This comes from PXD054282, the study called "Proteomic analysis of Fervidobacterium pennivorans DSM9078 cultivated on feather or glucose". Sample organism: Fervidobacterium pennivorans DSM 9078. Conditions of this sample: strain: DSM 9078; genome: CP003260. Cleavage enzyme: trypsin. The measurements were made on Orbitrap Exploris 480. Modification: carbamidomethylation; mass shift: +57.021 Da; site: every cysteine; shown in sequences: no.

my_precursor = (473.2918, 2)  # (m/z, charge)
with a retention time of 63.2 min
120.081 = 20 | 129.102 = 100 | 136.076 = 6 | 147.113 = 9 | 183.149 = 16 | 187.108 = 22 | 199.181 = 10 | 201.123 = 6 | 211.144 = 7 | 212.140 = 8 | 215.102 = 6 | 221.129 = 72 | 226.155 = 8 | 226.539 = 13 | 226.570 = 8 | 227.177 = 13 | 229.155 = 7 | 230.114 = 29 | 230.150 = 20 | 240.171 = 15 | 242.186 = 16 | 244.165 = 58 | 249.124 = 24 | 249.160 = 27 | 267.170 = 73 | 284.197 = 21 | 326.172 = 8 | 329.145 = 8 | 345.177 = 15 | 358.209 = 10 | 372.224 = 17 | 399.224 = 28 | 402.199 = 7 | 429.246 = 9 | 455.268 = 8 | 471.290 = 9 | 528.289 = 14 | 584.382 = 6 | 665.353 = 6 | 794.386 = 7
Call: TFIILKPN
P(correct): 0.85
Monoisotopic mass: 944.5695 Da
Explained intensity: 22%
Bonds covered: 5 of 7
Source protein: Nucleoside diphosphate kinase (ndk, H9UCK0)
Position in protein: 4-11
Observed mass: 944.569 Da
Order not fixed by the main ion series: T1-F2, P7-N8
Identified fragments: 120.08 is Imm-F; 221.13 is a_2; 230.11 is y_2; 249.12 is b_2; 358.21 is y_3; 471.29 is y_4; 584.38 is y_5